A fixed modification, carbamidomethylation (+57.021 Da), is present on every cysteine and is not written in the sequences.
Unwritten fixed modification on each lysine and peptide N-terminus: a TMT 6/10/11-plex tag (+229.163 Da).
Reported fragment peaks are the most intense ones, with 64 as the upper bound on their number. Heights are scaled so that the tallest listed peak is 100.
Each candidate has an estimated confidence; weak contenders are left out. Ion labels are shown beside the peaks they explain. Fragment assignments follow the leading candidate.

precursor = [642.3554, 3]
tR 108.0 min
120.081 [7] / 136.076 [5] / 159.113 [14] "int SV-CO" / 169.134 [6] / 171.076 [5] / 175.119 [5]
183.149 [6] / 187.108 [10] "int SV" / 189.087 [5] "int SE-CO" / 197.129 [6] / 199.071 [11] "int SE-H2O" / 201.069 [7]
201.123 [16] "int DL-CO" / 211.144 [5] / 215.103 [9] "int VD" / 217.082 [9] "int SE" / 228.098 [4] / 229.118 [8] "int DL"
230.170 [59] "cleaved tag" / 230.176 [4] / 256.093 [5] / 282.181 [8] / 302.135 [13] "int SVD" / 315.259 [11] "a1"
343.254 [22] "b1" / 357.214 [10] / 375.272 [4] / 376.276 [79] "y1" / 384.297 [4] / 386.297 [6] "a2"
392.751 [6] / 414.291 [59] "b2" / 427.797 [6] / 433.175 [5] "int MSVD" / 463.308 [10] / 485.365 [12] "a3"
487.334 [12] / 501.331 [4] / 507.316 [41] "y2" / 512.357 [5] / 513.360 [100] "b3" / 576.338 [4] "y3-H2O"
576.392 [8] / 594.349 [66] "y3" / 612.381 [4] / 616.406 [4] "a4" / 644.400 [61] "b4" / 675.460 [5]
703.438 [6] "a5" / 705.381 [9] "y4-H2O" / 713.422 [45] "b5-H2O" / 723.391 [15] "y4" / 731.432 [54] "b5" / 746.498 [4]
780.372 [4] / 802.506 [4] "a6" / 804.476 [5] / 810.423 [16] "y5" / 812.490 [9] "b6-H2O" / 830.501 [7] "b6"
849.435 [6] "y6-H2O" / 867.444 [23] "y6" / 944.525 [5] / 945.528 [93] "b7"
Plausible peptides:
1) LAVMSVDLGSESMK 0.99
Molecular formula: C77[13C]8H147N17[15N]2O26S2
Calculated mass: 1924.0415 Da
Precursor mass error: +1.5 ppm
Source protein: Hypoxia up-regulated protein 1 (HYOU1, Q9Y4L1)
Residues: 33-46
Taxon: Homo sapiens

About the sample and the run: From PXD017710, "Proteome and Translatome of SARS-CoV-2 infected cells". The material is from Homo sapiens. Enzyme: trypsin. Acquisition details: instrument Q Exactive HF, fragmentation HCD.